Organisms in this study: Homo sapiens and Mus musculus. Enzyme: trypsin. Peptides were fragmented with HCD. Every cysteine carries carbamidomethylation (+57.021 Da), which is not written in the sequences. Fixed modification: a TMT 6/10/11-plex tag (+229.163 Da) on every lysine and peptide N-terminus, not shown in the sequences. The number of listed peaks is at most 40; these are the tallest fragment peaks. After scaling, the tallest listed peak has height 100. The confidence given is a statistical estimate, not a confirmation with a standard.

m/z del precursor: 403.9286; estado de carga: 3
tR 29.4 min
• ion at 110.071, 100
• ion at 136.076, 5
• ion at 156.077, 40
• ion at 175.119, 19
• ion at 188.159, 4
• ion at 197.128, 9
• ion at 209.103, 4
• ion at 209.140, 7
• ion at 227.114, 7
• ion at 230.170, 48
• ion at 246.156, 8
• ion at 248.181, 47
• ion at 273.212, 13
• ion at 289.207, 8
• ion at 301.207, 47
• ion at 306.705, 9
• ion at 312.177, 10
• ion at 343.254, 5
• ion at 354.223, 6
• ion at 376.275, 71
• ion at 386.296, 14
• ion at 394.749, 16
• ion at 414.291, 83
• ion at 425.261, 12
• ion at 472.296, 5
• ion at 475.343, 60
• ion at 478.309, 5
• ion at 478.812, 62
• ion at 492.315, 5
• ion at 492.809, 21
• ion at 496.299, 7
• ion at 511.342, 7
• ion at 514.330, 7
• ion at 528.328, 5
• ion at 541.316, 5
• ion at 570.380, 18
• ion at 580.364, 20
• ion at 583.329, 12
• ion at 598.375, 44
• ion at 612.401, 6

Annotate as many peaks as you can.
- H immonium, 110.071
- whole tag, 230.170
- a1, 273.212
- b1, 301.207
- y3^2+, 306.705
- y1, 376.275
- a2, 386.296
- b2, 414.291
- y2, 475.343
- b3, 511.342
- a4, 570.380
- b4-18, 580.364
- b4, 598.375
- y3, 612.401

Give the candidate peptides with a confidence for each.
ALPSHVK
Conf.: 99%

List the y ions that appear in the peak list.
y1, y2 and y3.